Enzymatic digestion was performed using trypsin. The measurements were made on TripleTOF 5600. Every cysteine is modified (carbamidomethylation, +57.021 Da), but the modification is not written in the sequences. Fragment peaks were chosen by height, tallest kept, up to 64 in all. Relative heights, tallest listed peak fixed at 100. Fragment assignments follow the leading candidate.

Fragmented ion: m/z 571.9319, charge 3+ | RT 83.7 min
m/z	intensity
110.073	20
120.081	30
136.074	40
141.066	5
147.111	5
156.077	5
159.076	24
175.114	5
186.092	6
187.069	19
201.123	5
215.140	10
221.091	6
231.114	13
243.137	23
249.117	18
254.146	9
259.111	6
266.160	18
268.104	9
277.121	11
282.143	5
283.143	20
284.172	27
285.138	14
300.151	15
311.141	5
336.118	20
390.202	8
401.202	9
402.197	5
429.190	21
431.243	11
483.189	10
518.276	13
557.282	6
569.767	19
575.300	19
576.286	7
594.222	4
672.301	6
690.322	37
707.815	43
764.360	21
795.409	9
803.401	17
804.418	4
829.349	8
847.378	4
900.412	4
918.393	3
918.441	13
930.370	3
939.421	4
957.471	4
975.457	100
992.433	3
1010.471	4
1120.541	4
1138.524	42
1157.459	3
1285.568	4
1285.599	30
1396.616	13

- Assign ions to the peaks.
  975.457 (y9), 707.815 (y12^2), 1138.524 (y10), 136.074 (Imm-Y), 690.322 (y6), 120.081 (Imm-F), 1285.599 (y11), 284.172 (y2), 159.076 (a2), 243.137 (int IE), 764.360 (y13^2), 429.190 (b4), 110.073 (Imm-H), 283.143 (int FY-28), 336.118 (int YGD), 575.300 (y5), 187.069 (b2), 569.767 (y10^2), 266.160 (y2-18), 803.401 (y7), 300.151 (b3), 518.276 (y4), 1396.616 (y12-18), 918.441 (y8), 431.243 (y3), 277.121 (int EF), 483.189 (int FYGD), 215.140 (int IE-28), 401.202 (a4), 390.202 (int IEF), 557.282 (y5-18), 221.091 (int YG), 672.301 (y6-18), 147.111 (y1), 282.143 (b3-18), 311.141 (int FY), 900.412 (y8-18)

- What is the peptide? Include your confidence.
  DAIEFYGDLDGSFHK
Est. probability: 99%
Other candidates: none

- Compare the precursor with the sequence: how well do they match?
  Calculated m/z 571.9300 implies an error of +3.3 ppm.